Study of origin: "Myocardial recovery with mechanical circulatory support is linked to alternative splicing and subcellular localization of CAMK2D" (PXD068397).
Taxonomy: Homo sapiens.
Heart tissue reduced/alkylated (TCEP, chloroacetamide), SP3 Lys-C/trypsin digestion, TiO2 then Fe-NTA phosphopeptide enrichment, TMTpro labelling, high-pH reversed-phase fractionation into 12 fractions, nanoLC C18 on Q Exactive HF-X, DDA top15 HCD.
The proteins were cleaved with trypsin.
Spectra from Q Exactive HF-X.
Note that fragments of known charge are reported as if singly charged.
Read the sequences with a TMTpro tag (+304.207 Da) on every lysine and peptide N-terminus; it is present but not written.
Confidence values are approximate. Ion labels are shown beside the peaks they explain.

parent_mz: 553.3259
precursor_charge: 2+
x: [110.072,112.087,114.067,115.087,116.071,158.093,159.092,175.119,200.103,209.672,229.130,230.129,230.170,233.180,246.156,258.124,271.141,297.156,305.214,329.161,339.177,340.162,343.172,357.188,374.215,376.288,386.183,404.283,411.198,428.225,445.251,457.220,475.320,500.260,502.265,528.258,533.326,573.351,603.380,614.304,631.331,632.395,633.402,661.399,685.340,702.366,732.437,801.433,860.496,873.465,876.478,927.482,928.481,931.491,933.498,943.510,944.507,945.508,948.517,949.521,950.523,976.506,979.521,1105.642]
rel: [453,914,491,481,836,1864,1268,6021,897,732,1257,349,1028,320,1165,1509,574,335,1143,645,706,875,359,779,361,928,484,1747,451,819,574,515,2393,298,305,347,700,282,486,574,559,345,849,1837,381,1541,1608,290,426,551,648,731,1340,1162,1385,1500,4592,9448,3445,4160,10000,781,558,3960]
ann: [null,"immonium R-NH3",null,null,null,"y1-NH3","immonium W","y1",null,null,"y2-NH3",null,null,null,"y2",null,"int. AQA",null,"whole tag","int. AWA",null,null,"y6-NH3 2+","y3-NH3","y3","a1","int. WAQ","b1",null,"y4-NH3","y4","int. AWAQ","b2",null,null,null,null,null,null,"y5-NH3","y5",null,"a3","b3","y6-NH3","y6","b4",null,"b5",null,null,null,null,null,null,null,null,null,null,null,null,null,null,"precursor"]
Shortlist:
- VAWAQAR 0.99
Modified residues: only the fixed ones
Calculated monoisotopic mass: 1104.6365 Da
Matched intensity: 40%
Bond coverage: 6 of 6
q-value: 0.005
Species: Homo sapiens